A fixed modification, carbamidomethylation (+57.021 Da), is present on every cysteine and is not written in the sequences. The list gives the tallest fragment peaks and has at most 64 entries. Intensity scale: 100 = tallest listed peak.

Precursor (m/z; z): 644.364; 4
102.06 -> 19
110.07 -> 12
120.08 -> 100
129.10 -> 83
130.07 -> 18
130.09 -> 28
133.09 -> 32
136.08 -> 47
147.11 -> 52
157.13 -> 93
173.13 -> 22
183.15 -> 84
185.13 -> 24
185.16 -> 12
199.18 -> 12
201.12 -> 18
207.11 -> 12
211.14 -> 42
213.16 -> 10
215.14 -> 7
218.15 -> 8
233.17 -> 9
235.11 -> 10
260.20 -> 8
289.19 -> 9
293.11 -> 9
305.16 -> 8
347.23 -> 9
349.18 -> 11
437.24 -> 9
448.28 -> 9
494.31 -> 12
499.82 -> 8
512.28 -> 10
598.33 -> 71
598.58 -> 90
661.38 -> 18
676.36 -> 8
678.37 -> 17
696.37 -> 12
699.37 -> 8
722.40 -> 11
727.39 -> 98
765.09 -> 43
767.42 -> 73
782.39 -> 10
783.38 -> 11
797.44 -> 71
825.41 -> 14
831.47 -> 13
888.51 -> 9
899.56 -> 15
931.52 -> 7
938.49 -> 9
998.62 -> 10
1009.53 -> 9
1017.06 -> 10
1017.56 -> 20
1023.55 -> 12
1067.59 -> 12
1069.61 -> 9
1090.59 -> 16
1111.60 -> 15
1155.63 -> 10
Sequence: AIPLFGNSLKPDSLRFQLETSLK
Match confidence: very strong, 99%
Competing matches: -
Modifications: none; Chemical formula: C118H192N30O34; Calculated monoisotopic mass: 2573.4217 Da; Matched intensity: 66%; Backbone bonds with an ion: 12 of 22; From protein: Aldo-keto reductase family 7 member A3 (AKR7A3, O95154); Species: Homo sapiens; Observed mass: 2573.427 Da; Order taken from the database: A1-I2, G6-N7, S8-L9, P11-D12, S13-E19
Interpreted peaks: 102.06 = Imm-E | 120.08 = Imm-F | 129.10 = y1-18 | 130.09 = y1-17 | 147.11 = y1 | 157.13 = a2 | 173.13 = internal SL-28 | 183.15 = internal IP-28 | 185.13 = b2 | 201.12 = internal SL | 211.14 = internal IP | 260.20 = y2 | 347.23 = y3 | 448.28 = y4 | 598.33 = y21^4 | 598.58 = y21^4 iso1 | 661.38 = y11^2 | 678.37 = y18^3 | 696.37 = b7-17 | 765.09 = y20^3 | 767.42 = y13^2 | 797.44 = y21^3 | 831.47 = y14^2 | 931.52 = y16^2 | 1017.06 = y18^2 | 1017.56 = y18^2 iso1 | 1090.59 = y19^2

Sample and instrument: The sample is from Homo sapiens. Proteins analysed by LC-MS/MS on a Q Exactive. Experimental condition: method: Q Exactive, LC-MS/MS. Protease used: trypsin. Ions fragmented via HCD.